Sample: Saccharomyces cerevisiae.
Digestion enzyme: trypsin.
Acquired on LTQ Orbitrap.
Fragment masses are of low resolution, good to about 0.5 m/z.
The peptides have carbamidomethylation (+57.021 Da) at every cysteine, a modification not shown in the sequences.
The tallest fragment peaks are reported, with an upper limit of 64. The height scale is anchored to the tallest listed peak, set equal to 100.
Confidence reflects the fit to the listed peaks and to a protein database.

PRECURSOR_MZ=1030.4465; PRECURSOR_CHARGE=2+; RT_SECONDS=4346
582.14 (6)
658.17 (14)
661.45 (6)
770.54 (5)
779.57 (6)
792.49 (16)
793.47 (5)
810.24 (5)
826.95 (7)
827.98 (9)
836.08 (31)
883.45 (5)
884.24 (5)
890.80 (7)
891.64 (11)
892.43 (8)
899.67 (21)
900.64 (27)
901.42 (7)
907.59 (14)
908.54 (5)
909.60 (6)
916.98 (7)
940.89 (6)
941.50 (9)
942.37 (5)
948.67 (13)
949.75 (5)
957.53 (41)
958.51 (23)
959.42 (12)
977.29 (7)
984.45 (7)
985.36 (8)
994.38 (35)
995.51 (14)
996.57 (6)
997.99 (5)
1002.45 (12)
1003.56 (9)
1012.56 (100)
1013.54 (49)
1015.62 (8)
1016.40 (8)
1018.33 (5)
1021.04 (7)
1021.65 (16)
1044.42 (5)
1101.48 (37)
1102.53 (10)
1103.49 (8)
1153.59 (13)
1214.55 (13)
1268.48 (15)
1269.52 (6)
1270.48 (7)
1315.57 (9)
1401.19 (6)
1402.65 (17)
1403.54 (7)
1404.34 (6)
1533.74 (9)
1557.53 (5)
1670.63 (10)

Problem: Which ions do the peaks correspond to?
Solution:
y6: 661.45
y7 +M: 792.49
y8 +D: 907.59
y9 +H: 1044.42
y10 +G: 1101.48
y11 +L: 1214.55
y12 +T: 1315.57
y13 +S: 1402.65
y14 +M: 1533.74
y16^2 +EH: 900.64
b5: 658.17
b8 +STL: 959.42
b9 +G: 1016.40
b10 +H: 1153.59
b11 +D: 1268.48
b14 +MSA: 1557.53
b15 +L: 1670.63
b17^2 +QD: 957.53
b8-H2O: 941.50
y15^2 or b15^2: 836.08
precursor-H2O^2: 1021.65
y7 M+1: 793.47
y8 M+1: 908.54
y10 M+1: 1102.53
b11 M+1: 1269.52
y13 M+1: 1403.54

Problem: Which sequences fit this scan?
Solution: MEEHMSTLGHDMSALQDK
Probability: 0.99

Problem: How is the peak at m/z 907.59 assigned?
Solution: The ion y8 gives the peak at m/z 907.59; it corresponds to the last 8 residues (DMSALQDK), charge 1+.

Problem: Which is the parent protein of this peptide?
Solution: Nucleolar GTP-binding protein 1 (NOG1, Q02892), residues 531 to 548.